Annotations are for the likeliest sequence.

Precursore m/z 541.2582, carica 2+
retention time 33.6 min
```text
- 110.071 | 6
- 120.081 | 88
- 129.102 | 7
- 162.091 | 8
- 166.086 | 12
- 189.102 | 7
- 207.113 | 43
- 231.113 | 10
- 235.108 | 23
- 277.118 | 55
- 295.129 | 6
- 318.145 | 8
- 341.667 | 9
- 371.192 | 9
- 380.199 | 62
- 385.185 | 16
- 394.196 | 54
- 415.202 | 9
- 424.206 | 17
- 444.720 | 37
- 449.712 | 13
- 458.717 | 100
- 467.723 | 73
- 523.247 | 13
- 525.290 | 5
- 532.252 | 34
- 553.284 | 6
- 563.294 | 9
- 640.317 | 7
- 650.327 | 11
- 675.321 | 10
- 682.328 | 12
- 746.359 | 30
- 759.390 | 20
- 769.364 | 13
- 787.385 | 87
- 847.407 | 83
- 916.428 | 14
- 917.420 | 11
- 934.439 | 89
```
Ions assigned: 166.086 y1; 295.129 y2; 675.321 y5; 746.359 y6; 847.407 y7; 424.206 y7++; 934.439 y8; 467.723 y8++; 235.108 b2; 563.294 b5; 650.327 b6; 787.385 b7; 394.196 b7++; 916.428 b8; 458.717 b8++; 277.118 y2-H2O; 415.202 y7-H2O++; 917.420 y8-NH3; 318.145 b3-H2O; 449.712 b8-H2O++; 207.113 a2; 759.390 a7; 532.252 p-H2O++; 110.071 immonium H; 120.081 immonium F
Interpretation: FSTARSHEF
Probability: 99%
Modifications: none | Elemental formula: C48H68N14O15 | Theoretical neutral mass: 1080.4989 Da | Protein match: Repressor of RNA polymerase III transcription MAF1 homolog (MAF1, Q9H063) | Neutral mass: 1080.502 Da

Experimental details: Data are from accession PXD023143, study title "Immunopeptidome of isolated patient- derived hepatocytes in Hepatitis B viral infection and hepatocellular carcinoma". Sample species: Homo sapiens. Experimental condition: extract: HLA-I bound peptides (immunoprecipitation). A protease was not used on the sample before the peptides were measured. Fragment spectra were generated by HCD and measured on Orbitrap Fusion Lumos.